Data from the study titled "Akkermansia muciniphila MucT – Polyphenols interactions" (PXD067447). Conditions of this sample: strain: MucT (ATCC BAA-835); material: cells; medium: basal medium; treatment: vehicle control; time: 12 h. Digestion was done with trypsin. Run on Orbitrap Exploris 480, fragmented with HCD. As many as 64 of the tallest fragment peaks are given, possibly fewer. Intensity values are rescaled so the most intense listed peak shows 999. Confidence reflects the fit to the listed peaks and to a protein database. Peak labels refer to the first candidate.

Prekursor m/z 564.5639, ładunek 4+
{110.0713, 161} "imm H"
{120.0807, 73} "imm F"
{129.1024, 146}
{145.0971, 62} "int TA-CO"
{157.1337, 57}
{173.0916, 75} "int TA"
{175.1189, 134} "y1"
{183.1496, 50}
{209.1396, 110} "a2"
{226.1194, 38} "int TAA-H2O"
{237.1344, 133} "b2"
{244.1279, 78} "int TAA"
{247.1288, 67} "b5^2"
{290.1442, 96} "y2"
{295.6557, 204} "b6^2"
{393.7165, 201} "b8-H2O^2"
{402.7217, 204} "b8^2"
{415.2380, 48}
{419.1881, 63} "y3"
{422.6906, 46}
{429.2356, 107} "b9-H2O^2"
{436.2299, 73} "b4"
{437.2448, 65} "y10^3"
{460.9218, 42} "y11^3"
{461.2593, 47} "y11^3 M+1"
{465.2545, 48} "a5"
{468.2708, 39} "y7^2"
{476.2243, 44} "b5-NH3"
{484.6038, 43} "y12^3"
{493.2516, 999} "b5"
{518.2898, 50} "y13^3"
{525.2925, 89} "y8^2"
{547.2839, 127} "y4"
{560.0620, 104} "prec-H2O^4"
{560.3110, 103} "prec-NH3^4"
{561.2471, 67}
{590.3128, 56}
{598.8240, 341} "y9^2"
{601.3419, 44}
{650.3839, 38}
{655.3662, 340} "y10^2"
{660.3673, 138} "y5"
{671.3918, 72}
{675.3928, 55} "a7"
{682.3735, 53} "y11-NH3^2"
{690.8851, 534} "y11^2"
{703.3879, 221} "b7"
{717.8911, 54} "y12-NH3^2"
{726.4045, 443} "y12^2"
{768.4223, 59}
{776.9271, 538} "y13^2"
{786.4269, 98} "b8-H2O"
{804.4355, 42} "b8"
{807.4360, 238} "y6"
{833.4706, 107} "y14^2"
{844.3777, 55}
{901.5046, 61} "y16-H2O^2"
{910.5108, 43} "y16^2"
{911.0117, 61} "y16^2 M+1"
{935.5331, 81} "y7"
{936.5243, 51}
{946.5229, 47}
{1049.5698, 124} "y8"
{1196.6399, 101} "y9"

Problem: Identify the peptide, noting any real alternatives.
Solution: HVAQGPLTAALFNKFLKEDR
How sure: 0.99
Also possible: -

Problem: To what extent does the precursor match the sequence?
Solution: With a calculated m/z of 564.5628, the error comes to +1.9 ppm.